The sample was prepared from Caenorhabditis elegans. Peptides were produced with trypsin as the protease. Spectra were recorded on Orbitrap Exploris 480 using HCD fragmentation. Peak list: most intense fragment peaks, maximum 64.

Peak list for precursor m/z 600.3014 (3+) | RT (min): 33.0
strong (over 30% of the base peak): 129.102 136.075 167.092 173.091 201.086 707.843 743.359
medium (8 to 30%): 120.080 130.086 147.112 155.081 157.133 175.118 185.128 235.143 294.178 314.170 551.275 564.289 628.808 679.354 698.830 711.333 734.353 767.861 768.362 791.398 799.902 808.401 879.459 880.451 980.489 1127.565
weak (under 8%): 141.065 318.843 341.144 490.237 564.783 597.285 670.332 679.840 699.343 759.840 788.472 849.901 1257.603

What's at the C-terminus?
Lysine [K].

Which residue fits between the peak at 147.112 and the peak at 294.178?
They sit 147.066 apart, and that matches phenylalanine (F) (residue mass 147.068).

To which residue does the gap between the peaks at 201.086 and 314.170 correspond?
The gap comes to 113.084. The residue that fits is leucine or isoleucine (L/I), residue mass 113.084.

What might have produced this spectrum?
1. AELAGTEFTAEKEQFK: confident

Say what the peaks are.
  147.112 y(1)
  294.178 y(2)
  551.275 y(4)
  879.459 y(7)
  980.489 y(8)
  1127.565 y(9)
  564.289 y(9)^2
  628.808 y(10)^2
  707.843 y(12)^2
  743.359 y(13)^2
  799.902 y(14)^2
  201.086 b(2)
  314.170 b(3)
  129.102 y(1)-18
  130.086 y(1)-17
  791.398 y(6)-17
  670.332 y(11)-18^2
  698.830 y(12)-18^2
  734.353 y(13)-18^2
  173.091 a(2)
  157.133 internal LA-28
  185.128 internal LA
  120.080 Imm-F

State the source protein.
Large subunit GTPase 1 homolog (C53H9.2, O01826), residues 73 to 88.

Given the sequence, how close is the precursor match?
The calculated m/z equals 600.3001; accordingly, the error equals +2.2 ppm.